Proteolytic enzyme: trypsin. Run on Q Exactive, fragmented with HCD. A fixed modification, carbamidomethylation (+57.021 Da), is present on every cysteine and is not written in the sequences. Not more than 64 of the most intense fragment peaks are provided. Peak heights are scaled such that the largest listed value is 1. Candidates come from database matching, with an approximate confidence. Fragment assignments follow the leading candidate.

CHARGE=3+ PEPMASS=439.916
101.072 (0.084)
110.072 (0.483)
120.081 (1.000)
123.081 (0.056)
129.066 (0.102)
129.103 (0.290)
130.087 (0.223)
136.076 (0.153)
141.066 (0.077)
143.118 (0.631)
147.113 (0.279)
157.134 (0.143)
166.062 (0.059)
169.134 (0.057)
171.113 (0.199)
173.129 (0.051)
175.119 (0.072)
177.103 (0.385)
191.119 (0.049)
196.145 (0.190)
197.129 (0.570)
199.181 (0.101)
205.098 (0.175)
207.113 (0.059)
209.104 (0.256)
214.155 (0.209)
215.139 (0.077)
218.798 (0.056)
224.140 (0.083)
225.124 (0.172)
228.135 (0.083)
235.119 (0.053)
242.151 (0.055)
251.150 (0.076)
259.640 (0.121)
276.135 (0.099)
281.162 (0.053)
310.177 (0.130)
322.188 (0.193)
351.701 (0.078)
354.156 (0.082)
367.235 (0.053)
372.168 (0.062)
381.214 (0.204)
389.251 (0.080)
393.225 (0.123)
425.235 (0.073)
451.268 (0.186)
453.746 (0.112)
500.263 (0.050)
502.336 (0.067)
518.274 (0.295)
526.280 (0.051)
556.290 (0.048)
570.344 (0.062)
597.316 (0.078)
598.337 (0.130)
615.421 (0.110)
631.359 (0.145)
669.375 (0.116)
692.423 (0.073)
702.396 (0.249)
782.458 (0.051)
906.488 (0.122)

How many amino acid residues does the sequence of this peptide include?
12 residues long.

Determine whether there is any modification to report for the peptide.
No modifications to list.

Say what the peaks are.
- Imm-F, 120.081
- internal LG-CO, 143.118
- Imm-H, 110.072
- internal GF-CO, 177.103
- y4, 518.274
- y1-H2O, 129.103
- y1, 147.113
- internal HA, 209.104
- y6, 702.396
- y1-NH3, 130.087
- a2, 214.155
- y3, 381.214
- internal LG, 171.113
- internal AIH, 322.188
- b5-H2O, 451.268
- internal GF, 205.098
- b2-NH3, 225.124
- Imm-Y, 136.076
- y5, 631.359
- y2, 310.177
- b6-H2O, 598.337
- internal AIHA, 393.225
- y8, 906.488
- y4++, 259.640
- b7-H2O, 669.375
- y8++, 453.746
- internal GFA, 276.135
- a1, 101.072
- b2-H2O, 224.140
- internal GLG, 228.135
- y6++, 351.701
- internal IH, 251.150
- y7++, 425.235
- internal HAY, 372.168
- b2, 242.151
- b3-H2O, 281.162
- b8-H2O, 782.458
- y4-H2O, 500.263

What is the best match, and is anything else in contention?
QLGLGFAIHAYK (0.99)

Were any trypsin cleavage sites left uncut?
Missed cleavages: none.

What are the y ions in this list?
y1, y2, y3, y4, y5, y6, y7 and y8.

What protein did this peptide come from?
Lysyl oxidase homolog 4 (LOXL4, Q96JB6), residues 465 to 476.

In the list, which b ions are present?
b2.